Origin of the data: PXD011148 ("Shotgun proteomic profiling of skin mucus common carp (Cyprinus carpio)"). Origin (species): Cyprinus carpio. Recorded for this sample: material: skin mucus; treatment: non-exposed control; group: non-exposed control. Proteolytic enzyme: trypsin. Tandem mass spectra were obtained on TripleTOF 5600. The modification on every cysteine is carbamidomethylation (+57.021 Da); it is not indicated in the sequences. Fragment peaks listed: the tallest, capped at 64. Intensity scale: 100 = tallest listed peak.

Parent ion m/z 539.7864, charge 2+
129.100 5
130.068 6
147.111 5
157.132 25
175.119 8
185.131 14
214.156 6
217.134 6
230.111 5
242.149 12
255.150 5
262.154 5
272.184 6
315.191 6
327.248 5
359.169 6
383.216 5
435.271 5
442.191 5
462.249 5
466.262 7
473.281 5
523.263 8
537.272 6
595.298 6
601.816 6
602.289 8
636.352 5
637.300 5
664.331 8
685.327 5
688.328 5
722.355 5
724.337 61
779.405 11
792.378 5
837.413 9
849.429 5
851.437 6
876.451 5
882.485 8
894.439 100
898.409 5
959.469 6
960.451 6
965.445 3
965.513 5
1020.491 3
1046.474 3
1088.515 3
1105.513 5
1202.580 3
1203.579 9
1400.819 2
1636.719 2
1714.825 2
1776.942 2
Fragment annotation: y1 = 175.119 | y2 = 262.154 | y4 = 523.263 | y5 = 637.300 | y6 = 724.337 | y7 = 837.413 | y8 = 894.439 | b2 = 185.131 | b3 = 242.149 | y3-NH3 = 359.169 | a2 = 157.132 | a3 = 214.156
Peptide candidates:
- AIGLSNFNSR (near certain)
PTMs: none; Molecular formula: C46H75N15O15; Error: +1.4 ppm; Share of listed intensity explained: 54%; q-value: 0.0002; Measured neutral mass: 1077.558 Da